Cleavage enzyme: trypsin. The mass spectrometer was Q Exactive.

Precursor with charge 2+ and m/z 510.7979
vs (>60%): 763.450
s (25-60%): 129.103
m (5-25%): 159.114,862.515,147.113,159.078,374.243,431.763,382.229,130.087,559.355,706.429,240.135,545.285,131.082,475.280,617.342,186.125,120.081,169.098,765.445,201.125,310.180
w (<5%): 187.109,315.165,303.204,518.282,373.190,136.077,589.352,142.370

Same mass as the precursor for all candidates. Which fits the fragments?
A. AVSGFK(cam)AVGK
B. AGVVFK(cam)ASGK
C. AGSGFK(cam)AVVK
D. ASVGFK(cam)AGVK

D, which is ASVGFK(cam)AGVK.

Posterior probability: 90%
Annotation:
ion	m/z
immonium F	120.081
y1-H2O+	129.103
y1-NH3+	130.087
a2+	131.082
y1+	147.113
b2+	159.078
int(SV-CO)	159.114
int(SV-H2O)	169.098
int(SV)	187.109
b3-H2O+	240.135
y3+	303.204
b4+	315.165
y4+	374.243
y7++	382.229
y8++	431.763
y9++	475.280
y5+	559.355
y6+	706.429
y7+	763.450
y8+	862.515